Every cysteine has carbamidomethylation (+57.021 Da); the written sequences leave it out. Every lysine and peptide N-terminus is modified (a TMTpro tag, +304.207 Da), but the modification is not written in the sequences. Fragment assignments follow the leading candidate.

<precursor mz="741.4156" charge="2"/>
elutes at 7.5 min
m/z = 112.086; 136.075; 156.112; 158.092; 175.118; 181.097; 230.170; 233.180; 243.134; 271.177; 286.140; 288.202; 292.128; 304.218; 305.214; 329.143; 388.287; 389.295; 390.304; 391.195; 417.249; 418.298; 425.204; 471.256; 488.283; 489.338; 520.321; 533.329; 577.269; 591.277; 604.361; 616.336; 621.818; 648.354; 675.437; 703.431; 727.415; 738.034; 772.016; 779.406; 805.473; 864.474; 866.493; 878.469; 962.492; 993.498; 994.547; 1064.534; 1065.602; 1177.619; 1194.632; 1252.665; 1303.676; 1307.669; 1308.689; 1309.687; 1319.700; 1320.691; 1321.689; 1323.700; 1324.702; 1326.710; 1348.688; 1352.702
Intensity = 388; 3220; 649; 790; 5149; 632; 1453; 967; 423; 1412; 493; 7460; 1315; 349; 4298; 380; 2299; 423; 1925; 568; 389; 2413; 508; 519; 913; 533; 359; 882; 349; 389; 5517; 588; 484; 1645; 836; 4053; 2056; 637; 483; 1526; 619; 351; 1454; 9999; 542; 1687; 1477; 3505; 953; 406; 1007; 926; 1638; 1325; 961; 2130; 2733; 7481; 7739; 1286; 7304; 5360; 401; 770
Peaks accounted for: 175.118 is y1; 288.202 is y2; 417.249 is y3; 488.283 is y4; 616.336 is y5; 779.406 is y6; 878.469 is y7; 993.498 is y8; 1064.534 is y9; 418.298 is b1; 489.338 is b2; 604.361 is b3; 703.431 is b4; 866.493 is b5; 994.547 is b6; 1065.602 is b7; 1194.632 is b8; 158.092 is y1-NH3; 271.177 is y2-NH3; 471.256 is y4-NH3; 1177.619 is b8-NH3; 390.304 is a1; 675.437 is a4; 243.134 is int EL; 286.140 is int ADV; 292.128 is int YQ; 329.143 is int QAE; 391.195 is int VYQ; 112.086 is Imm-R-NH3; 136.075 is Imm-Y; 305.214 is cleaved tag
Putative peptide: LADVYQAELR (0.99)
Theoretical neutral mass: 1480.8210 Da
Precursor error: -3.0 ppm
Intensity explained: 54%
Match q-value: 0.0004
From protein: Glial fibrillary acidic protein (GFAP, P14136)
Position in protein: 112-121
Precursor neutral mass: 1480.817 Da
Order taken from the database: none

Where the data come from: Sampled organism(s): Homo sapiens. Recorded for this sample: run type: fraction series; material: spinal cord tissue; extract: high-pH reversed-phase peptide fraction; fraction: 57. The peptides come from proteins digested with trypsin. Acquisition: HCD on Orbitrap Astral.